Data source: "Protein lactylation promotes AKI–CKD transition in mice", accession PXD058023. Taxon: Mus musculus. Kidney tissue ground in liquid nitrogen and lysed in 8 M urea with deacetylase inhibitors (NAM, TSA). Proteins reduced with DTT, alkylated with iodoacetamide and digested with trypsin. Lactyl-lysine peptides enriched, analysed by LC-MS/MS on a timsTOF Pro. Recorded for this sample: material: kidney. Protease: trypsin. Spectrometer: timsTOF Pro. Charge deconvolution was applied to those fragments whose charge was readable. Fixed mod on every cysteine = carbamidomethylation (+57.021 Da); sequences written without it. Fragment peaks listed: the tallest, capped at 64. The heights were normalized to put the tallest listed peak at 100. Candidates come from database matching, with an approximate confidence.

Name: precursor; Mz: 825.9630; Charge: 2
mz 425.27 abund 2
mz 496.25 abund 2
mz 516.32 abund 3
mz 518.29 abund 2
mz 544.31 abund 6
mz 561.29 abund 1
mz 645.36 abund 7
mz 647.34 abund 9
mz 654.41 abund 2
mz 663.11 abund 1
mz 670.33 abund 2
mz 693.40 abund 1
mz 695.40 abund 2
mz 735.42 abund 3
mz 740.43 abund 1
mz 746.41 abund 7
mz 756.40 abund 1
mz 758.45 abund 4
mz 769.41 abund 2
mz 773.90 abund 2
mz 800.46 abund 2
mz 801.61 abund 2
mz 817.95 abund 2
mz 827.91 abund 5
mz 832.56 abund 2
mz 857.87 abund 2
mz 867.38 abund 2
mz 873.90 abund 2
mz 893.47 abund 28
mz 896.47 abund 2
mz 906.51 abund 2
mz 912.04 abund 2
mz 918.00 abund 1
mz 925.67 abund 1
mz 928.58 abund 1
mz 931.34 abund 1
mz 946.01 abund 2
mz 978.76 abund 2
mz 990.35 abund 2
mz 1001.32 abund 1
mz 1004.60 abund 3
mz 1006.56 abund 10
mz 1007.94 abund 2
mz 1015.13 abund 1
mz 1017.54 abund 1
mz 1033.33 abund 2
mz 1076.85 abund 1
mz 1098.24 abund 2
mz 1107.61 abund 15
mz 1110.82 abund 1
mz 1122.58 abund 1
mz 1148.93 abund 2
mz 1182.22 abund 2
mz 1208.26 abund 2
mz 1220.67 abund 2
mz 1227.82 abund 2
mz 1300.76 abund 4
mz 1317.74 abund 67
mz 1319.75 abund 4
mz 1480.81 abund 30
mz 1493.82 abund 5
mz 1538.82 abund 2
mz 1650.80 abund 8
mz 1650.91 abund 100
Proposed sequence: IGYPITLFVEK[+86.0368]ER
Confidence: good, 90%
Chemical formula: C78H123N17O22; Backbone bonds with an ion: 9 of 12; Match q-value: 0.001; Species: Mus musculus; Observed mass: 1649.911 Da; Specificity: one end was not made by the enzyme
Fragment annotation:
518.29: y3
647.34: y4
746.41: y5
893.47: y6
1006.56: y7
1107.61: y8
1317.74: y10
1480.81: y11
769.41: y12++
544.31: b5
645.36: b6
758.45: b7
740.43: b7-H2O
516.32: a5
1650.91: prec